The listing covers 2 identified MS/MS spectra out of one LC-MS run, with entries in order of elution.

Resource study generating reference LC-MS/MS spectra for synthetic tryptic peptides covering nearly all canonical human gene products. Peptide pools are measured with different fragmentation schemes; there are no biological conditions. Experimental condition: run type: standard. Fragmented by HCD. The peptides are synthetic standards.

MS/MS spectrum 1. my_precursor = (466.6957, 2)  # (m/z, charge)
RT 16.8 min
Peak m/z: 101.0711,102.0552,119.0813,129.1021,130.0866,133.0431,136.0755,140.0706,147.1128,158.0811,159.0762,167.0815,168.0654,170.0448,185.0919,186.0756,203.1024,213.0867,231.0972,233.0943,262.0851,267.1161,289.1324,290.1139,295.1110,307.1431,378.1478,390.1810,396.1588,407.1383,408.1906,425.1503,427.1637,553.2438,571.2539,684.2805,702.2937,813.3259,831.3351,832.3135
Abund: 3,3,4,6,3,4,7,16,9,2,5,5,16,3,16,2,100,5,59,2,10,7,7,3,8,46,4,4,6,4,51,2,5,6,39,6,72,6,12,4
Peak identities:
m/z 102.0552: imm. E
m/z 129.1021: y1-H2O
m/z 130.0866: y1-NH3
m/z 133.0431: imm. C(cam)
m/z 136.0755: imm. Y
m/z 147.1128: y1
m/z 203.1024: a2
m/z 213.0867: b2-H2O
m/z 231.0972: b2
m/z 262.0851: internal TC(cam)
m/z 267.1161: internal MY-CO
m/z 289.1324: y2-H2O
m/z 290.1139: y2-NH3
m/z 295.1110: internal MY
m/z 307.1431: y2
m/z 378.1478: internal MYT-H2O
m/z 390.1810: y3-H2O
m/z 396.1588: internal MYT
m/z 407.1383: internal YTC(cam)-H2O
m/z 408.1906: y3
m/z 425.1503: internal YTC(cam)
m/z 553.2438: y4-H2O
m/z 571.2539: y4
m/z 684.2805: y5-H2O
m/z 702.2937: y5
m/z 813.3259: y6-H2O
m/z 831.3351: y6
Best match: TEMYTC(cam)K
Certainty: 99%
Close rivals: none
Theoretical neutral mass: 931.3779 Da
Cleavages seen: 6 of 6
Observed mass: 931.377 Da

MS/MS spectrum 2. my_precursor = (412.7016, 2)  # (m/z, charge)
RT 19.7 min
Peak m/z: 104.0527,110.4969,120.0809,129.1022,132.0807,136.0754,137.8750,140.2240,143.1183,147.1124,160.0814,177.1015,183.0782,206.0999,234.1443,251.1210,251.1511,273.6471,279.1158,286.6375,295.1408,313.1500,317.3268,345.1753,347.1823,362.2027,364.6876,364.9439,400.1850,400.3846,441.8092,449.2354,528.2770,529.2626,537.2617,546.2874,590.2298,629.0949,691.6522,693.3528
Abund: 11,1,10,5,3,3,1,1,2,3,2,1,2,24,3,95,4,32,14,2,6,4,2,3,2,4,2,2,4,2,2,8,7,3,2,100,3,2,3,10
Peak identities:
m/z 104.0527: imm. M
m/z 120.0809: imm. F
m/z 129.1022: y1-H2O
m/z 147.1124: y1
m/z 234.1443: y2
m/z 251.1210: a2
m/z 273.6471: y5^2+
m/z 279.1158: b2
m/z 295.1408: internal PSQ-H2O
m/z 313.1500: internal PSQ
m/z 345.1753: y3-NH3
m/z 347.1823: y6^2+
m/z 362.2027: y3
m/z 400.1850: internal PSQS
m/z 449.2354: y4
m/z 528.2770: y5-H2O
m/z 529.2626: y5-NH3
m/z 546.2874: y5
m/z 693.3528: y6
Best match: MFPSQSK
Certainty: 99%
Close rivals: none
Theoretical neutral mass: 823.3898 Da
Cleavages seen: 6 of 6
Observed mass: 823.389 Da